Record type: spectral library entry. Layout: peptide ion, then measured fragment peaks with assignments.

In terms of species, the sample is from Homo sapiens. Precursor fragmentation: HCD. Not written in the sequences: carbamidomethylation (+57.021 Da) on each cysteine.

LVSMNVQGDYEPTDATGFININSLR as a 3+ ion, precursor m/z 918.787
120.081 23 F immonium
136.076 21 Y immonium
171.112 7 PT-CO internal
175.119 18 y1
185.165 13 a2
199.108 9 PT internal
213.160 12 b2
228.135 8 VQ internal
288.203 7 y2
296.124 22 PTD-H2O internal
300.192 11 b3
314.135 46 PTD internal
329.193 15
333.123 13 SMN internal
369.224 19
375.237 16 y3
385.172 20 PTDA internal
432.188 10 VSMN internal
468.209 13
485.310 20
486.219 8 PTDAT internal
489.278 41 y4
519.742 6
525.224 7
528.251 12 b5-NH3
543.236 6
545.273 14 b5
571.321 29
593.219 8
602.364 20 y5
624.280 6
626.335 8 b6-H2O
627.320 11 b6-NH3
633.283 9
644.347 19 b6
682.819 11
691.826 7
699.382 6 y6-NH3
716.406 94 y6
748.368 10
750.897 14 y14-H2O++
755.386 9
759.898 14 y14++
772.400 11 b7
804.909 7
829.489 72 y7
910.984 49
926.473 12
944.449 9 b9
976.557 39 y8
1033.579 100 y9
1107.527 7
1134.628 52 y10
1205.667 20 y11
1218.538 7 b11-H2O
1219.533 10 b11-NH3
1220.585 9
1236.556 22 b11
1267.673 22
1268.698 8
1320.689 15 y12
1500.793 11 y14-H2O
1509.781 9
1518.787 16 y14
Posterior probability: 0.99

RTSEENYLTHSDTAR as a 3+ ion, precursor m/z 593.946
110.071 29 H immonium
136.075 56 Y immonium
158.092 3 y1-NH3
175.118 13 y1
211.118 3 TH-CO internal
239.114 6 TH internal
302.141 3 b5++
334.658 10 y6-H2O++
343.664 43 y6++
347.203 30 y3
359.160 5 b6++
385.183 5 y7-H2O++
394.187 22 y7++
426.694 3
440.692 11 b7++
450.729 7 y8++
462.229 15 y4
474.230 12 b4
531.253 2 y5-H2O
532.256 6 y9++
539.249 4 b9-NH3++
547.759 9 b9++
549.262 71 y5
562.271 3
575.279 3 a5
575.934 2
579.271 3
581.939 5
582.271 8
585.269 3
587.942 51 precursor-H2O+++
589.285 5 y10++
603.274 20 b5
607.282 3 b10-H2O++
607.784 3 b10-H2O++ isotope
616.288 4 b10++
620.297 2
645.802 3
659.806 3 b11++
668.314 4 y6-H2O
669.299 2 y6-NH3
686.319 73 y6
689.317 3 a6
700.292 5 b6-NH3
708.807 4 b12-NH3++
717.314 100 b6
743.340 4
758.837 3 b13-H2O++
767.836 2 b13++
769.357 6 y7-H2O
787.367 92 y7
803.352 2 b14++
852.383 23 a7
863.353 4 b7-NH3
880.378 74 b7
900.453 18 y8
910.439 3
965.466 14 a8
993.462 26 b8
1050.495 8
1063.517 3 y9
1066.505 8
1076.497 14 b9-H2O
1094.507 24 b9
Posterior probability: 0.99

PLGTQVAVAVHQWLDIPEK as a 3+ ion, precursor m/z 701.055
147.113 18 y1
183.149 79 a2
185.165 11
201.087 11
211.144 30 b2
227.103 19 PE internal
228.134 10 QV internal
255.170 19
268.166 12 b3
269.124 10 GTQ-H2O internal
276.155 11 y2
287.136 9 GTQ internal
314.171 25
354.238 21
369.215 9 b4
373.208 100 y3
472.763 20
486.292 41 y4
496.251 9
497.269 11 b5
552.802 26
561.340 10
583.304 11 y9++
594.364 13
601.328 17 y5
601.842 9
648.370 13
666.356 18
667.370 12 b7
680.315 10
714.405 12 y6
747.441 14
753.413 10 y13++
765.412 9
766.438 9 b8
779.432 9
808.428 26 b15++
808.940 17
830.438 23
837.479 10 b9
845.408 9
846.415 13
860.518 10
878.504 11
900.469 22 y7
916.449 17
917.445 24
944.520 70
946.004 18 y17++
946.511 25 y17++ isotope
971.557 9
988.580 14
1002.550 10 y18++
1007.534 15
1015.483 17
1020.526 10
1028.538 18 y8
1030.528 21
1104.598 11
1165.589 19 y9
1191.663 9
1335.708 14 y11
1405.708 12
1518.789 13
Posterior probability: 0.99